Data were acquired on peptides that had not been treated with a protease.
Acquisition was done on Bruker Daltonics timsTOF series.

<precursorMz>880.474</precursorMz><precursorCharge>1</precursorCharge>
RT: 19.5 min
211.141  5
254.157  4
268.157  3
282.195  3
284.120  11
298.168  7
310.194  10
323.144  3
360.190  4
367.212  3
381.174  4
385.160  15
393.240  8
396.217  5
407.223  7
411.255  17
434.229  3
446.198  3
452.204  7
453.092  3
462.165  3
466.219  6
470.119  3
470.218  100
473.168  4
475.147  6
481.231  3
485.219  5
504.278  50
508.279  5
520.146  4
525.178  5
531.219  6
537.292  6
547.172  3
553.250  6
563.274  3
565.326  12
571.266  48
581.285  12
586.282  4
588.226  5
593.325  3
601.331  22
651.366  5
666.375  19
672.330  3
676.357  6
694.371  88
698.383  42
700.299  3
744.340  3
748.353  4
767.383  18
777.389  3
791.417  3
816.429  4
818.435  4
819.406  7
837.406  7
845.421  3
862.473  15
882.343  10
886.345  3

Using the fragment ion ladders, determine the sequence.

Since the precursor at m/z 880.474 has charge 1+, its neutral mass is 879.467 Da.

y ladder from the C-terminus, baseline water + proton = 19.018:
y? 470.218: +451.200 = unidentified residues
y? 571.266: +101.048 = T
y? 767.383: +196.117 = a mass that would fit P + V
The gap from the last y ion to the whole peptide (MH+) is 113.09, which corresponds to L/I

b ladder, read from the N-terminal end, beginning with a proton (1.007):
b2 211.141: +210.134 = a mass that would fit L/I + P
b4 411.255: +200.114 = a mass that would fit L/I + S, or T + V
b6 565.326: +154.071 = a mass that would fit G + P
b7 694.371: +129.045 = E
b8 791.417: +97.046 = P
What remains between the final b ion and the whole peptide (MH+, less water)? 71.05 = A

b 211.141 plus y 767.383 differs from the neutral mass plus two protons by 97.04 = P
b 211.141 plus y 571.266 differs from the neutral mass plus two protons by 99.07 = V

Sequence with mass gaps: LPVT{154.071}EPA. Mass does not tell L from I, so L stands for either.

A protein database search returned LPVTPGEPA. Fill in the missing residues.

PG accounts for the 154.071 gap (calc. 154.074).
The peptide's calculated mass is 879.470 Da.

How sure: 0.99
Identified fragments: y5 470.218; b7 694.371; y6 571.266; a7 666.375; y8 767.383; b4 411.255; internal TPGE 385.160; internal PVTPGE 581.285; b6 565.326; internal PGE 284.120; b4-H2O 393.240; internal PVT 298.168; y5-H2O 452.204; y6-H2O 553.250; b7-H2O 676.357; b2 211.141; internal PGEP 381.174; b8 791.417